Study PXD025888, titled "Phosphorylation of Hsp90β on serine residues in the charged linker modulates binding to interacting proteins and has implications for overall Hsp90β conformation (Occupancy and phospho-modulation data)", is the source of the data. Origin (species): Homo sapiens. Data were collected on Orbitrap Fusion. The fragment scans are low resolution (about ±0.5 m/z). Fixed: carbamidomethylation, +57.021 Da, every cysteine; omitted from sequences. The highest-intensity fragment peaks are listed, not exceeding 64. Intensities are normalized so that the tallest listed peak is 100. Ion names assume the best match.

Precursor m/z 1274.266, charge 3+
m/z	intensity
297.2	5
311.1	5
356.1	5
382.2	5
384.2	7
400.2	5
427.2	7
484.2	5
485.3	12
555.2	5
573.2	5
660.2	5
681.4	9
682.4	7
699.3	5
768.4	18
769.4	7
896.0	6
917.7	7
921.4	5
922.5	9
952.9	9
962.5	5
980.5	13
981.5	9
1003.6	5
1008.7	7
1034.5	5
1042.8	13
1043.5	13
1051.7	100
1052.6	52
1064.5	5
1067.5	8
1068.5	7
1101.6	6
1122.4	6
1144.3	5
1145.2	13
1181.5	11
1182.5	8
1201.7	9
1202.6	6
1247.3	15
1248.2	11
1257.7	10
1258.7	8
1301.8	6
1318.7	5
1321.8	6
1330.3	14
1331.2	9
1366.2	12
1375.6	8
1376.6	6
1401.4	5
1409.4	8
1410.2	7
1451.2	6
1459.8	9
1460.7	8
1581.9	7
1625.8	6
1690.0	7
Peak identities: 297.2 = y3, 356.1 = b5-H2O, 384.2 = y4, 427.2 = b6-H2O, 484.2 = b7-H2O, 485.3 = y5, 555.2 = b8-H2O, 573.2 = b8, 660.2 = b9, 681.4 = y7, 699.3 = b10-H2O, 768.4 = y8, 769.4 = y8 isotope, 952.9 = y19^2+, 962.5 = y10-H2O, 980.5 = y10, 981.5 = y10 isotope, 1051.7 = y21^2+, 1067.5 = y11, 1181.5 = y12, 1182.5 = y12 isotope, 1201.7 = y24^2+, 1301.8 = y26^2+, 1318.7 = y13, 1330.3 = y27^2+, 1375.6 = y14, 1376.6 = y14 isotope, 1409.4 = y29^2+, 1459.8 = y30^2+
Hits:
1. AGSSAAGASGWTSAGSLNSVPTNSAQQGHNSPDSPVTSAAK(+8.01) [near certain]
Modified residues: a heavy SILAC label on K41
Molecular formula: C150[13C]6H246N48[15N]2O62
Calculated mass: 3819.7776 Da
Intensity explained: 51%
Backbone bonds with an ion: 19 of 40
Protein: ATP-dependent RNA helicase DDX42 (DDX42, Q86XP3)
Order not shown by the fragments: A1-A8, G10-W11, S13-A14, S16-L17, N18-V20, P21-T22, N23-Q27, P32-D33, P35-V36, A39-K41